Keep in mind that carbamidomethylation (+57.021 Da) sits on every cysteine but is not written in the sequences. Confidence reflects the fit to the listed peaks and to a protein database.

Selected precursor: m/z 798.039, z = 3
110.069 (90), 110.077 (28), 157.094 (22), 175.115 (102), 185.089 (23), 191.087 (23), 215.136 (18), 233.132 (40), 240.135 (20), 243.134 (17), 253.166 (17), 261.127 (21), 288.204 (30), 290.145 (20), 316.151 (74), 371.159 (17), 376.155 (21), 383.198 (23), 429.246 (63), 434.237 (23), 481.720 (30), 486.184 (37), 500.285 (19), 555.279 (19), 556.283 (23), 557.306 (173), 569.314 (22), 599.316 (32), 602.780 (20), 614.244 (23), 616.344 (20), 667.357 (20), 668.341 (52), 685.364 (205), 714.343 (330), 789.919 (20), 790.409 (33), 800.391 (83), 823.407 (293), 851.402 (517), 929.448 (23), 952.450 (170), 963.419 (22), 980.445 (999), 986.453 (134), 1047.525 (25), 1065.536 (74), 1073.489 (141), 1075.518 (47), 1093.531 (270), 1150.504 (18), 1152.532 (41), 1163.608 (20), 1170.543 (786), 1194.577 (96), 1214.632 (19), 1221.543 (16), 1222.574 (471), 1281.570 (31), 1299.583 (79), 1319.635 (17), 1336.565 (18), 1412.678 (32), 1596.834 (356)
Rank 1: LRAEEDHELEPSGEDQPAVDR (confident, 99%)
Modified residues: none
Elemental formula: C98H154N30O40
Calculated monoisotopic mass: 2391.0939 Da
Share of listed intensity explained: 81%
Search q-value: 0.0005
Protein: DUF2795 domain-containing protein (SRIMR7_36680, A0ABY3ZBM1)
Residues: 30-50
Taxon: Streptomyces rimosus
Peptide ends: one end was not made by the enzyme
Residues whose order the peaks leave open: L1-E5, G13-E14, P17-V19, D20-R21
Marked peaks:
mz,ion
243.134,int. EL
253.166,b2-NH3+
290.145,y2+
371.159,int. EPSG
481.720,b8-H2O++
486.184,int. PSGED
557.306,y5+
599.316,b5+
602.780,b10-H2O++
614.244,int. PSGEDQ
667.357,y6-H2O+
668.341,y6-NH3+
685.364,y6+
714.343,b6+
800.391,y7+
823.407,a7+
851.402,b7+
952.450,a8+
963.419,b8-NH3+
980.445,b8+
986.453,y9+
1065.536,a9+
1073.489,y10+
1075.518,b9-H2O+
1093.531,b9+
1152.532,y11-H2O+
1170.543,y11+
1194.577,a10+
1222.574,b10+
1281.570,y12-H2O+
1299.583,y12+
1319.635,b11+
1412.678,y13+

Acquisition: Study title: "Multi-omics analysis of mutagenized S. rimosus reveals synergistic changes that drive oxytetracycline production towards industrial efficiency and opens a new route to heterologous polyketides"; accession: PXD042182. Sample source (organism): Streptomyces rimosus subsp. rimosus. Proteins were subjected to digestion with trypsin. Instrument used: Q Exactive HF. Where isotope peaks gave a fragment's charge, it was converted to its singly charged m/z.